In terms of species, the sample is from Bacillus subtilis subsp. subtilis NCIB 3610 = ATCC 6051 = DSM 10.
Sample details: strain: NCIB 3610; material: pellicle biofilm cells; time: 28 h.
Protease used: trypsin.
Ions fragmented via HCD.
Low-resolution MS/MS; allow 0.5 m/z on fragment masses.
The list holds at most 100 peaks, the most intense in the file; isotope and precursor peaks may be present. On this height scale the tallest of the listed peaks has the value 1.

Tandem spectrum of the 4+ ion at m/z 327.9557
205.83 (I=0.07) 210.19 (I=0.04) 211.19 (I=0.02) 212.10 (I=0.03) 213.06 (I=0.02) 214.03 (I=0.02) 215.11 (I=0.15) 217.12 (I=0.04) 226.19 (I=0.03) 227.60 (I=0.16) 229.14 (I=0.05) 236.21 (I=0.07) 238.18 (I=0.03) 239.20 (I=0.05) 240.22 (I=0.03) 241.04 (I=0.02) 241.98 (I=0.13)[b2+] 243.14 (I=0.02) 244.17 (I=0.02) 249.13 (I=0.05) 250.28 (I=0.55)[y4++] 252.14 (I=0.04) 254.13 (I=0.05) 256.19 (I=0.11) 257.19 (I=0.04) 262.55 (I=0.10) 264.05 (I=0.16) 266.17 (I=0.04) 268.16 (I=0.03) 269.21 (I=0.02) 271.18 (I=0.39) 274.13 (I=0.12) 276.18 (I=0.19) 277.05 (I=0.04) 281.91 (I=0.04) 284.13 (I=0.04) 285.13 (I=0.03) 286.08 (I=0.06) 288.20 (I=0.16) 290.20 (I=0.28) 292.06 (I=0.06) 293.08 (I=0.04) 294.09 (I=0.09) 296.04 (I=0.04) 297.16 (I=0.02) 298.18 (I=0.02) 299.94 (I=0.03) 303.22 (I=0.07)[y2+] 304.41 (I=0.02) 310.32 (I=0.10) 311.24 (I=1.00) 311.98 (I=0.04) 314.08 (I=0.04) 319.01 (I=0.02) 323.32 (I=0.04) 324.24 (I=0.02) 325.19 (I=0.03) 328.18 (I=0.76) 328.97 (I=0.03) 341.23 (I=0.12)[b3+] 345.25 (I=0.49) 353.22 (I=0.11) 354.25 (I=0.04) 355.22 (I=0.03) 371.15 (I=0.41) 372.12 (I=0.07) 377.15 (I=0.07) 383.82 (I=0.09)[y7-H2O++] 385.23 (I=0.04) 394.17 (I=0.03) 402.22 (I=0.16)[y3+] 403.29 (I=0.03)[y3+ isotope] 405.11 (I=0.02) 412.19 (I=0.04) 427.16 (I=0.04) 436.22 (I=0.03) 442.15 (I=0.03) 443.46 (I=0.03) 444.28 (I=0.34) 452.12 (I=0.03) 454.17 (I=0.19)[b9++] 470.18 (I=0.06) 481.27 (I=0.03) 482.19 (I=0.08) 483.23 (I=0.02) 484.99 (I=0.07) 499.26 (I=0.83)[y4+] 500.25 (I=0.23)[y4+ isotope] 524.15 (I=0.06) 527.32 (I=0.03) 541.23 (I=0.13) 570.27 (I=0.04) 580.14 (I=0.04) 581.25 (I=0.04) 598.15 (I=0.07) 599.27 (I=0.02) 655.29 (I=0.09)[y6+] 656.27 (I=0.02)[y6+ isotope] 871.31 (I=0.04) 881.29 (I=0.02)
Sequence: IKVPSEGVPVRK - 99%
Modified residues: none; Calculated mass: 1307.7925 Da; Error: +0.9 ppm; Backbone bonds with an ion: 6 of 11; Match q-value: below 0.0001; Protein match: SpoIVD-associated factor A (safA, O32062); Species: Bacillus subtilis